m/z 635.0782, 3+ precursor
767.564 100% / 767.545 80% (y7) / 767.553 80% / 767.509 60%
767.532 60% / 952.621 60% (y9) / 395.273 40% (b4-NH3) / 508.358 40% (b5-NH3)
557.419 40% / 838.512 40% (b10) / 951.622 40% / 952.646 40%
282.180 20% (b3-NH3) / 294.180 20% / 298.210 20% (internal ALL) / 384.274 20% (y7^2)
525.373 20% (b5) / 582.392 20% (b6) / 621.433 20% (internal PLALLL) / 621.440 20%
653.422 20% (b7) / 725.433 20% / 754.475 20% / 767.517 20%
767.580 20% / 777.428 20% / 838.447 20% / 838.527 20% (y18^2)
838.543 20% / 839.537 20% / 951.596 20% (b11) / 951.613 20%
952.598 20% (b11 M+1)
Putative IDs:
1. KVALLGAAGGIGQPLALLLK	good
PTMs: none
Formula: C89H159N23O22
Theoretical neutral mass: 1902.2030 Da
Error: +5.1 ppm
Intensity explained: 42%
Protein match: malate dehydrogenase (MDH2, P93106)
Species: Chlamydomonas reinhardtii
Precursor neutral mass: 1902.213 Da
Residues the ladder does not order: K1-V2, A3-L5, A8-G10, G12-Q13, P14-K20

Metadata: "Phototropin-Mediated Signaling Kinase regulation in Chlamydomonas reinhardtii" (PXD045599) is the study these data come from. The sample is from Chlamydomonas reinhardtii. Phosphoproteomics of Chlamydomonas reinhardtii wild type and phototropin mutant cells to find kinases in the phototropin signaling pathway. Cells were dark acclimated and then exposed to blue light. Protease for the digest: trypsin. Run on TripleTOF 5600.